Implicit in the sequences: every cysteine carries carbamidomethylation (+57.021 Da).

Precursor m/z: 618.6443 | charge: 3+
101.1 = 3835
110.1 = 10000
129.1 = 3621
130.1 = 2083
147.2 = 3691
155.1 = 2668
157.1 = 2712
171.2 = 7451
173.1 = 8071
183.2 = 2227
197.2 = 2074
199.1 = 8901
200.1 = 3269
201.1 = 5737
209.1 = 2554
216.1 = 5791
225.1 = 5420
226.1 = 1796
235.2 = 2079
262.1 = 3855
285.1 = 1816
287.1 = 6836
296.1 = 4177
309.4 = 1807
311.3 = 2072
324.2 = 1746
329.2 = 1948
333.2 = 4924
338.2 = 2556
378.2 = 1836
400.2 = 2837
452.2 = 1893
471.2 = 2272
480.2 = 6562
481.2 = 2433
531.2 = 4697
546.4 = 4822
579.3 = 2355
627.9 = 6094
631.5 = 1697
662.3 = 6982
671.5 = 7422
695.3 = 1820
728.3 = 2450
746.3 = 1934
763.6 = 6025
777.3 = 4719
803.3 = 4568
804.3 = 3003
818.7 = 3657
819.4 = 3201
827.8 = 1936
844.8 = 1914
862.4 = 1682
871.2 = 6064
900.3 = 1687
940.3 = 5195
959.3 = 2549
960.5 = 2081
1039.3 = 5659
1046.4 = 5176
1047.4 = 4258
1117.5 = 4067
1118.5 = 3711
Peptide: LSQAISHASGVGEHFADK
Estimated confidence: very strong, 99%
Modified residues: none
Formula: C80H124N24O27
Mass error: +2.3 ppm
Observed mass: 1852.911 Da
Residues the ladder does not order: G10-V11
Peaks accounted for:
101.1 = 3835 ?
110.1 = 10000 immonium H
129.1 = 3621 ?
130.1 = 2083 ?
147.2 = 3691 y1
155.1 = 2668 ?
157.1 = 2712 ?
171.2 = 7451 ?
173.1 = 8071 a2
183.2 = 2227 ?
197.2 = 2074 ?
199.1 = 8901 ?
200.1 = 3269 ?
201.1 = 5737 b2
209.1 = 2554 ?
216.1 = 5791 ?
225.1 = 5420 ?
226.1 = 1796 ?
235.2 = 2079 ?
262.1 = 3855 y2
285.1 = 1816 ?
287.1 = 6836 ?
296.1 = 4177 ?
309.4 = 1807 y5^2+
311.3 = 2072 ?
324.2 = 1746 ?
329.2 = 1948 b3
333.2 = 4924 y3
338.2 = 2556 ?
378.2 = 1836 ?
400.2 = 2837 b4
452.2 = 1893 ?
471.2 = 2272 y9-H2O^2+
480.2 = 6562 y4
481.2 = 2433 y4 iso1
531.2 = 4697 ?
546.4 = 4822 ?
579.3 = 2355 ?
627.9 = 6094 y12^2+
631.5 = 1697 ?
662.3 = 6982 ?
671.5 = 7422 y13^2+
695.3 = 1820 ?
728.3 = 2450 y6-H2O or y14^2+
746.3 = 1934 y6
763.6 = 6025 y15^2+
777.3 = 4719 ?
803.3 = 4568 y7
804.3 = 3003 y7 iso1
818.7 = 3657 ?
819.4 = 3201 ?
827.8 = 1936 y16^2+
844.8 = 1914 ?
862.4 = 1682 ?
871.2 = 6064 y17^2+
900.3 = 1687 ?
940.3 = 5195 ?
959.3 = 2549 y9
960.5 = 2081 ?
1039.3 = 5659 ?
1046.4 = 5176 y10
1047.4 = 4258 y10 iso1
1117.5 = 4067 y11
1118.5 = 3711 ?

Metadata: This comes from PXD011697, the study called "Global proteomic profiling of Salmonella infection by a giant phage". Sample species: Salmonella phage SPN3US. Enzymatic digestion was performed using trypsin. Instrument of acquisition: Orbitrap Fusion Lumos. The fragment scans are low resolution (about ±0.5 m/z).